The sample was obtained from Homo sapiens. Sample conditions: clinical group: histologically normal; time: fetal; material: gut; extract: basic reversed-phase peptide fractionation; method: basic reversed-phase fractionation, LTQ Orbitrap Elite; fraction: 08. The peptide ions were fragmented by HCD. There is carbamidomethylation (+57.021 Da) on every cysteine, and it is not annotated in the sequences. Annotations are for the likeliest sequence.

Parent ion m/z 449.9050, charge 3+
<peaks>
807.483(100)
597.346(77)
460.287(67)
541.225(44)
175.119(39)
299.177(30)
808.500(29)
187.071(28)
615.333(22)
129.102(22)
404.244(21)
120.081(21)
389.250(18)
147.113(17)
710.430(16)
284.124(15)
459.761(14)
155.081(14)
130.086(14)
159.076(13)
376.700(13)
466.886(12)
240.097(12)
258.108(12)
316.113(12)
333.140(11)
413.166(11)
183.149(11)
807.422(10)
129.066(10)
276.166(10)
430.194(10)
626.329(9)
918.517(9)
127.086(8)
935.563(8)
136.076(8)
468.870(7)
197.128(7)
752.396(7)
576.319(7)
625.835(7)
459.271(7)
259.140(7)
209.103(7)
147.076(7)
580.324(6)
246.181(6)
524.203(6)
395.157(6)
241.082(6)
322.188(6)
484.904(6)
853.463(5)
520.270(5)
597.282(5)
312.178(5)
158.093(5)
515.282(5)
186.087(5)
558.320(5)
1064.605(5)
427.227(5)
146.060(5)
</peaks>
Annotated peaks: 175.119 (y1 +R) | 276.166 (y2 +T) | 389.250 (y3 +L) | 460.287 (y4 +A) | 597.346 (y5 +H) | 299.177 (y5²⁺) | 710.430 (y6 +L) | 807.483 (y7 +P) | 404.244 (y7²⁺) | 155.081 (b2 +PG) | 284.124 (b3 +E) | 413.166 (b4 +Q[Deamidated]) | 541.225 (b5 +Q) | 158.093 (y1-NH3) | 259.140 (y2-NH3) | 580.324 (y5-NH3) | 918.517 (y8-NH3) | 459.271 (y8-H2O²⁺) | 459.761 (y8-NH3²⁺) | 395.157 (b4-H2O) | 524.203 (b5-NH3) | 127.086 (a2) | 159.076 (int GE-CO) | 187.071 (int GE) | 209.103 (int HA) | 258.108 (int Q[Deamidated]Q) | 316.113 (int GEQ[Deamidated]) | 322.188 (int LHA)
Plausible peptides:
1. PGEQ[Deamidated]QPLHALTR (confidence 0.90)
2. PGEQQ[Deamidated]PLHALTR (confidence 0.05)
PTMs: deamidation on Q4
Chemical formula: C58H94N18O19
Calculated mass: 1346.6943 Da
Precursor error: -0.8 ppm
Explained intensity: 63%
Taxon: Homo sapiens
Precursor neutral mass: 1346.693 Da
Order not fixed by the main ion series: P1-G2